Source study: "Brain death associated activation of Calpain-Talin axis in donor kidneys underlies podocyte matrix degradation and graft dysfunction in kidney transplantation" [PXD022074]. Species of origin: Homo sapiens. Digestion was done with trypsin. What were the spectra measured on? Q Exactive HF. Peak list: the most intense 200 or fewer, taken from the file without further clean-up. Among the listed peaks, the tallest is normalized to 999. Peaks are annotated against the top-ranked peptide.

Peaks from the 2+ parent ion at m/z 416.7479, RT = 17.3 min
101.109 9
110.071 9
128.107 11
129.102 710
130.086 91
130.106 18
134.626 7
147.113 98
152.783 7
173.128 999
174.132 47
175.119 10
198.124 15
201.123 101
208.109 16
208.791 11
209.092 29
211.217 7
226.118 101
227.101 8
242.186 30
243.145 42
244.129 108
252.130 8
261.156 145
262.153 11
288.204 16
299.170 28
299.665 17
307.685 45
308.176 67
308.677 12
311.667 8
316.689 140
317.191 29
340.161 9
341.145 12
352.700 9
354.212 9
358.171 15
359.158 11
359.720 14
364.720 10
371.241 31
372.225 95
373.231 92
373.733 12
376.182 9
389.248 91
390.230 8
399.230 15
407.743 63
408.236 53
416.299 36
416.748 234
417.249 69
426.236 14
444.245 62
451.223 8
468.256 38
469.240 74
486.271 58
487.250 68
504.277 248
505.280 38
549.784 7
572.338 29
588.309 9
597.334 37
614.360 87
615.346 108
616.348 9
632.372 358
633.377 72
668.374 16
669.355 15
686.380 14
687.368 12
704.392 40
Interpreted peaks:
- 147.113: y1 +K
- 261.156: y2 +N
- 389.248: y3 +K
- 504.277: y4 +D
- 632.372: y5 +K
- 316.689: y5^2
- 201.123: b2 +SL
- 444.245: b4 +KD
- 572.338: b5 +K
- 686.380: b6 +N
- 129.102: y1-H2O
- 130.086: y1-NH3
- 243.145: y2-H2O
- 244.129: y2-NH3
- 371.241: y3-H2O
- 372.225: y3-NH3
- 486.271: y4-H2O
- 487.250: y4-NH3
- 614.360: y5-H2O
- 615.346: y5-NH3
- 307.685: y5-H2O^2
- 308.176: y5-NH3^2
- 364.720: y6-NH3^2
- 426.236: b4-H2O
- 668.374: b6-H2O
- 669.355: b6-NH3
- 173.128: a2
- 407.743: parent-H2O^2
- 408.236: parent-NH3^2
- 416.748: parent^2
- 242.186: int. LK
- 358.171: int. DKN
- 101.109: imm K
- 130.106: y1-H2O iso1
- 174.132: a2 iso1
- 308.677: y5-NH3^2 iso1
- 317.191: y5^2 iso1
- 417.249: parent^2 iso1
- 505.280: y4 iso1
- 616.348: y5-NH3 iso1
- 633.377: y5 iso1
Call: SLKDKNK
Confidence: 99%
Next best: none
Modified residues: none
Theoretical neutral mass: 831.4814 Da
Precursor mass error: -0.2 ppm
Intensity explained: 85%
Bond coverage: 5 of 6
Organism: Homo sapiens
Measured neutral mass: 831.481 Da
Stretches of unproven order: S1-L2